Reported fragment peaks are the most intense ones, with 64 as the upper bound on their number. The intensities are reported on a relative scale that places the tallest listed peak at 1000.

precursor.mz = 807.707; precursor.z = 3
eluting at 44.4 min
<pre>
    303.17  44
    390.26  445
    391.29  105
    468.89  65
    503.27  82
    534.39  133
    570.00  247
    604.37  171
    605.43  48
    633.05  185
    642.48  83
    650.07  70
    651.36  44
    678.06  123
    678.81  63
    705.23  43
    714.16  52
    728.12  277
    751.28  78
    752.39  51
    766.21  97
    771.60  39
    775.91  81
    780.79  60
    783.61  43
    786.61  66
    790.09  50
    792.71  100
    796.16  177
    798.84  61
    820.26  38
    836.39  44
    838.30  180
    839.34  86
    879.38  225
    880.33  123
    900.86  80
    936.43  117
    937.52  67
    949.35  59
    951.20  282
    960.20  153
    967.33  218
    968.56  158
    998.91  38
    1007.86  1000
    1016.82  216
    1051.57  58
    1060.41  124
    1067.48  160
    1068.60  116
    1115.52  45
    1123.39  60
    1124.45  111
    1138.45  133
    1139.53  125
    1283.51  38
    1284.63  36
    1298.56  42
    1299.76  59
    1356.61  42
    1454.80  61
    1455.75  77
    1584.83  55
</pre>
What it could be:
1. [TMT6plex]-NGSYDIGMAC[Carbamidomethyl]GVESM[Oxidation]TLSQR, probability 99%
Calculated monoisotopic mass: 2420.0973 Da | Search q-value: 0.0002 | Protein match: 3-ketoacyl-CoA thiolase B, peroxisomal (Acaa1b, Q8VCH0) | Neutral mass: 2420.099 Da | Order taken from the database: N1-Y4, G11-V12
Assigned peaks: 303.17 (y2); 390.26 (y3); 391.29 (y3 13C); 503.27 (y4); 570.00 (b9++); 604.37 (y5); 605.43 (y5 13C); 642.48 (y11++); 650.07 (b10++); 651.36 (b4); 678.06 (y12++ or b11++); 728.12 (b12++); 751.28 (y6); 766.21 (b5); 792.71 (b13++); 820.26 (y7-H2O); 838.30 (y7); 839.34 (y7 13C); 879.38 (b6); 880.33 (b6 13C); 936.43 (b7); 937.52 (b7 13C); 949.35 (y8-H2O); 951.20 (b16-H2O++); 960.20 (b16++); 967.33 (y8); 1007.86 (b17-H2O++); 1016.82 (b17++); 1060.41 (b18++); 1067.48 (b8); 1068.60 (b8 13C); 1123.39 (y10); 1124.45 (b19++); 1138.45 (b9); 1283.51 (y11); 1284.63 (y11 13C); 1298.56 (b10); 1454.80 (b12)

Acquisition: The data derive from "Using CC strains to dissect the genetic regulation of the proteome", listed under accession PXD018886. Taxon: Mus musculus. Sample conditions: material: liver; strain: Collaborative Cross inbred strains (mixed); mixed: 10 Collaborative Cross mice of both sexes plus pooled reference channel. Enzyme: trypsin. The mass spectrometer used was Orbitrap Fusion Lumos, with CID as the fragmentation method. Low-resolution MS/MS; allow 0.5 m/z on fragment masses.